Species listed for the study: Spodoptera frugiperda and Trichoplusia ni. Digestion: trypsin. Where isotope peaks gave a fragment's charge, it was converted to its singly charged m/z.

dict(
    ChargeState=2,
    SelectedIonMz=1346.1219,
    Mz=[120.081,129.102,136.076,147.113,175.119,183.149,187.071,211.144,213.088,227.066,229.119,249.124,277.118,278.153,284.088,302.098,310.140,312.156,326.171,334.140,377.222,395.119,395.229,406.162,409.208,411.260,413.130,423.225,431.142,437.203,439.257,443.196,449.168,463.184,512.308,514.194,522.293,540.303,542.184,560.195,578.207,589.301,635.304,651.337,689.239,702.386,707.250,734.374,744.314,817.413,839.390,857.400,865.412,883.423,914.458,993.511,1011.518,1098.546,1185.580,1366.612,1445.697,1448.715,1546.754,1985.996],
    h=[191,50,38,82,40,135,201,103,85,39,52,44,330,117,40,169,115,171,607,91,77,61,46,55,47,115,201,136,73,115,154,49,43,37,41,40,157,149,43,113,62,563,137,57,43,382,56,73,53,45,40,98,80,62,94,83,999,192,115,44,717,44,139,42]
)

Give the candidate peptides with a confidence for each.
EN(+0.98)GEFEPLDLTPYSSPPDLPDVMK 95%

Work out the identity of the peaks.
120.081 imm F
129.102 y1-H2O
136.076 imm Y
147.113 y1
183.149 int PL-CO
187.071 int GE
211.144 int PL
213.088 int PD
227.066 b2-H2O
229.119 int LD
249.124 int EF-CO
277.118 int EF
278.153 y2
284.088 b3-H2O
302.098 b3
310.140 int PPD
312.156 int PDV
326.171 int PLD
334.140 int GEF
377.222 y3
406.162 int EFE
413.130 b4-H2O
423.225 int PPDL
431.142 b4
439.257 int PLDL
443.196 int PDVM
449.168 int N(+0.98)GEF
463.184 int GEFE
540.303 int PLDLT
560.195 b5-H2O
578.207 b5
589.301 y5
635.304 int PPDLPD
689.239 b6-H2O
702.386 y6
707.250 b6
817.413 y7
914.458 y8
993.511 y9-H2O
1011.518 y9
1098.546 y10
1185.580 y11
1445.697 y13
1546.754 y14